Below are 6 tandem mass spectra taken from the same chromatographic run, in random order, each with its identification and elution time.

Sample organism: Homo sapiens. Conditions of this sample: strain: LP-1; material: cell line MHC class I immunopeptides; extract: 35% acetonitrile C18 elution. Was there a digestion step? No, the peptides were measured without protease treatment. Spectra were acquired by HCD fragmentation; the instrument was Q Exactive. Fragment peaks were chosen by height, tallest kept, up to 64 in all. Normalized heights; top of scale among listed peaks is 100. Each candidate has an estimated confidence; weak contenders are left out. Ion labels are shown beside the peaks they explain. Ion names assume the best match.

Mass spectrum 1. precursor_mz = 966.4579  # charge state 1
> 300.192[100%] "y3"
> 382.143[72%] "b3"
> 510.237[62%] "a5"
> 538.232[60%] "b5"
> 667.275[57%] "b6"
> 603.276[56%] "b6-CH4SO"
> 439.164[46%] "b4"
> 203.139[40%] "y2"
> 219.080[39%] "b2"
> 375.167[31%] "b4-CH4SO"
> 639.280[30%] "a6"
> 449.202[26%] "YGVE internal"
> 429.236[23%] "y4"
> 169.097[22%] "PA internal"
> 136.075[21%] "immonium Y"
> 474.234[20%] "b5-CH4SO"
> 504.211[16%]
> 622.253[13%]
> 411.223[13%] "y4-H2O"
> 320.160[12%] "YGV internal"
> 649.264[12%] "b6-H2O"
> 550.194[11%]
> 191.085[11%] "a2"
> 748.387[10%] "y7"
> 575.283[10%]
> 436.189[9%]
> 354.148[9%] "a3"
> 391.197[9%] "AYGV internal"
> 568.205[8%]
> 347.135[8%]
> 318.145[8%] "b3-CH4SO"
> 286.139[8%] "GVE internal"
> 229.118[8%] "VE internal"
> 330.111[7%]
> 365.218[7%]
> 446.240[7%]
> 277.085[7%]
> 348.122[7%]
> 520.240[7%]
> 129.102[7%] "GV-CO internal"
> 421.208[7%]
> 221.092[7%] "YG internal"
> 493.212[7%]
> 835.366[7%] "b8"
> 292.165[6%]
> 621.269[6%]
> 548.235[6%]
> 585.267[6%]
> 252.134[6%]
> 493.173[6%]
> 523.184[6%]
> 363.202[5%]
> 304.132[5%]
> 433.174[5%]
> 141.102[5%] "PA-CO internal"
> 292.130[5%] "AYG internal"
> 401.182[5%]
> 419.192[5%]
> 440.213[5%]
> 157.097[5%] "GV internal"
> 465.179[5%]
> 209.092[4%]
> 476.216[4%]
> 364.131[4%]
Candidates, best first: {"M(ox)AYGVEPAL": "99%"}
RT (min): 53.1

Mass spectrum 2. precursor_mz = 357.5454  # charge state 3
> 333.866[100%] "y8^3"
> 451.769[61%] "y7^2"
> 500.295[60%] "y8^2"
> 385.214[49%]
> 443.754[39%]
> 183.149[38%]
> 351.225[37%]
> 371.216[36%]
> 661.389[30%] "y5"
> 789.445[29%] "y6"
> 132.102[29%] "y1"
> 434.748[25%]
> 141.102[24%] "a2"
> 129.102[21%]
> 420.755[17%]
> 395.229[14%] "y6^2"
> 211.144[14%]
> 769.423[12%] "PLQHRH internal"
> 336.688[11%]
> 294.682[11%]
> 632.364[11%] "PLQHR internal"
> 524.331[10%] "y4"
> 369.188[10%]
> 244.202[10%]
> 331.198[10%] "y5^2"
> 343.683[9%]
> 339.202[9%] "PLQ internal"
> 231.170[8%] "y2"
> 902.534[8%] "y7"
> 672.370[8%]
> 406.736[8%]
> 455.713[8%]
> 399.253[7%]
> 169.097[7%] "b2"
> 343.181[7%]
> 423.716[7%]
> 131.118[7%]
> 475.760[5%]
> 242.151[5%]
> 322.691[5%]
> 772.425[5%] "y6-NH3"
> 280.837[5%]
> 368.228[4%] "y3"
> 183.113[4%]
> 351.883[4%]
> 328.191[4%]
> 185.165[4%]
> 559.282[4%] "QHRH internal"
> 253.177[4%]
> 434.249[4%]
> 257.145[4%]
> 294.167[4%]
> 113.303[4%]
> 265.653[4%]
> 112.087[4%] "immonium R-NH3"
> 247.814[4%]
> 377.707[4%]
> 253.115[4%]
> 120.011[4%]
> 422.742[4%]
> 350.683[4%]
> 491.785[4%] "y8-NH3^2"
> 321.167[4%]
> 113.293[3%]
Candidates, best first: {"APLQHRHVL": "99%"}
RT (min): 9.8

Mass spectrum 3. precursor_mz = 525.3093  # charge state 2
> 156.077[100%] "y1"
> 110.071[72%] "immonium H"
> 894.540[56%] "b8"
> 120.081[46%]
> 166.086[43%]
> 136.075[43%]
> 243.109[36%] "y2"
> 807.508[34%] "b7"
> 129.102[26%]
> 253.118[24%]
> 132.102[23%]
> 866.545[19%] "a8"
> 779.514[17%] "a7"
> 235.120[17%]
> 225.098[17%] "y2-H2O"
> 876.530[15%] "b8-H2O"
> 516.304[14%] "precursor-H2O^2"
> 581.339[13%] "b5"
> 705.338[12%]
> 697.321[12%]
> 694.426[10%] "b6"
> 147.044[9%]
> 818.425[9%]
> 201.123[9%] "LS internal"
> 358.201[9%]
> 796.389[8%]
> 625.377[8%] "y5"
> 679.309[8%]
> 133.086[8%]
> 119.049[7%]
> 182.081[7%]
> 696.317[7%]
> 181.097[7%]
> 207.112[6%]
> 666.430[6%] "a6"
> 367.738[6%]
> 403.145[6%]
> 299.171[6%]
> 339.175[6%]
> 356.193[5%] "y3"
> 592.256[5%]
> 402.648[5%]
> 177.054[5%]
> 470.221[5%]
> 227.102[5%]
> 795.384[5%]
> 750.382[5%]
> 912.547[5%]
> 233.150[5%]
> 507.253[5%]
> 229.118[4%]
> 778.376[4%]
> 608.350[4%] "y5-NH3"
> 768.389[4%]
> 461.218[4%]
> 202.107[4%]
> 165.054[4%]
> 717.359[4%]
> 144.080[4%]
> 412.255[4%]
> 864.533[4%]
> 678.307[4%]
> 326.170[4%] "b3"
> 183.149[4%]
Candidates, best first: {"(pyro)-QTLVRILSH": "98%"}
RT (min): 65.4

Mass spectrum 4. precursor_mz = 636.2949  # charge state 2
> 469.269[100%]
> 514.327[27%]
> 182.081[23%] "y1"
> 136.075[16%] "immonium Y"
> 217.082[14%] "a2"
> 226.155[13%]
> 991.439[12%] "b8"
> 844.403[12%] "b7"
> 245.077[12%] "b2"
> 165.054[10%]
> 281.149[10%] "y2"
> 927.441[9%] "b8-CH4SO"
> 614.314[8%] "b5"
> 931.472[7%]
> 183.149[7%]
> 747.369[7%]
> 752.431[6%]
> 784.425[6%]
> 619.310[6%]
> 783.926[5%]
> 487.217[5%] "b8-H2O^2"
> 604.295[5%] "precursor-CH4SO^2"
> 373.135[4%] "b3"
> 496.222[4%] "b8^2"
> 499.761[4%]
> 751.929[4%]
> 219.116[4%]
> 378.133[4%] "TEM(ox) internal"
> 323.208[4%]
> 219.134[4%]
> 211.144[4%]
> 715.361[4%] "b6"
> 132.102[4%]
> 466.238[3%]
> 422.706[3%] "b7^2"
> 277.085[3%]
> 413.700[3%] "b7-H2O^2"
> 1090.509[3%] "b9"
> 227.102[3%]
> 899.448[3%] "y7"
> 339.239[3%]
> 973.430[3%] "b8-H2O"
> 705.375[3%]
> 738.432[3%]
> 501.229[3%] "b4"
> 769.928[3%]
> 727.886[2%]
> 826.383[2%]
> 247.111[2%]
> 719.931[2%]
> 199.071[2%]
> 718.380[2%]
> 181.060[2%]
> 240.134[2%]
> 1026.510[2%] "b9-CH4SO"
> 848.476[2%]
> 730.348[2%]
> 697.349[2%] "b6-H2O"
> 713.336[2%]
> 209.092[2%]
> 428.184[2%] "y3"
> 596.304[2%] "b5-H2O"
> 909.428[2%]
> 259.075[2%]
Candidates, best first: {"DEQKITEM(ox)VY": "99%"}
RT (min): 34.0

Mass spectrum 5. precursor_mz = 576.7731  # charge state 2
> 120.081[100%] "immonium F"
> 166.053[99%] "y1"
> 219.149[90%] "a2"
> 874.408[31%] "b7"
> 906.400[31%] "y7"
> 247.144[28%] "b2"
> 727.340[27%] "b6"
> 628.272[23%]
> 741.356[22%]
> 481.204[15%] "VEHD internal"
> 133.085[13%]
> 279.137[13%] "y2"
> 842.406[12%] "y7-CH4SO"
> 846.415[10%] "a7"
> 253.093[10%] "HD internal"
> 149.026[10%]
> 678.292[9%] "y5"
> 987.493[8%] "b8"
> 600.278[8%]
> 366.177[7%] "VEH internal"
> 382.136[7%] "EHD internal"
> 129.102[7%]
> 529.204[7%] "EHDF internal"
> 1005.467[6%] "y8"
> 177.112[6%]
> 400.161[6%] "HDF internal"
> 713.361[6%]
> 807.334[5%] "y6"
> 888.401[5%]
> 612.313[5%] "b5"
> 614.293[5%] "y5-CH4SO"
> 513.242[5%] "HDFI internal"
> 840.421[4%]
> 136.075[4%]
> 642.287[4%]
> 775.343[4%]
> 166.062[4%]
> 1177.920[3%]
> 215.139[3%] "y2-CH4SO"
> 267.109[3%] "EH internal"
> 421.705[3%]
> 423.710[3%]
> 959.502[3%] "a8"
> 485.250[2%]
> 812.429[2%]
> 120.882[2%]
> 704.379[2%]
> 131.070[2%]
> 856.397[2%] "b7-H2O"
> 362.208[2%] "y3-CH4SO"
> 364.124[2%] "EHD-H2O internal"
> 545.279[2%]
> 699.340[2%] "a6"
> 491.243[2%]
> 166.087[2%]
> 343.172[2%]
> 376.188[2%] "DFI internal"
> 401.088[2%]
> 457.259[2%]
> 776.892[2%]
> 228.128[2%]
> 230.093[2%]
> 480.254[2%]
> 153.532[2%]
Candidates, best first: {"FVVEHDFIM(ox)": "99%"}
RT (min): 58.1

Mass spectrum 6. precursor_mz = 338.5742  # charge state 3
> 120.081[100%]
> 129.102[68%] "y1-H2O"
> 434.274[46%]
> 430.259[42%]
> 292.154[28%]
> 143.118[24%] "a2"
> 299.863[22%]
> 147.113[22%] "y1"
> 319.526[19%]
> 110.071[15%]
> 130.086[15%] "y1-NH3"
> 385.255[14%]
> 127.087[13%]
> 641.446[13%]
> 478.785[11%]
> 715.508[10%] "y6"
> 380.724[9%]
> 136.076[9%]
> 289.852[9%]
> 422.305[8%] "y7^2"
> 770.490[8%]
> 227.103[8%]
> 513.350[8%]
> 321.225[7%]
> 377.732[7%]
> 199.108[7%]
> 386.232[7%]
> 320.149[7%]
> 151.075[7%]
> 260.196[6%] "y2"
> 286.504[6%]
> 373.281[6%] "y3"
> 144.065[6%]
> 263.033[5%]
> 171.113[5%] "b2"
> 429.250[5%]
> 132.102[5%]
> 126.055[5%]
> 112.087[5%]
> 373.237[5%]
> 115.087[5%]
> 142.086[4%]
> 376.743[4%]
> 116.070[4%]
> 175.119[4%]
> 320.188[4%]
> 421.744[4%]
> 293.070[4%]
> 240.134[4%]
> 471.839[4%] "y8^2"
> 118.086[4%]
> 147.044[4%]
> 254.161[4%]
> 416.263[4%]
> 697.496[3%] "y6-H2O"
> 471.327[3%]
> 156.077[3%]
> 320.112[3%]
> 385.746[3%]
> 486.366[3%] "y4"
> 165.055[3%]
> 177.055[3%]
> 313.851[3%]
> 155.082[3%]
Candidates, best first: {"AVKTKILIK": "99%"}
RT (min): 13.3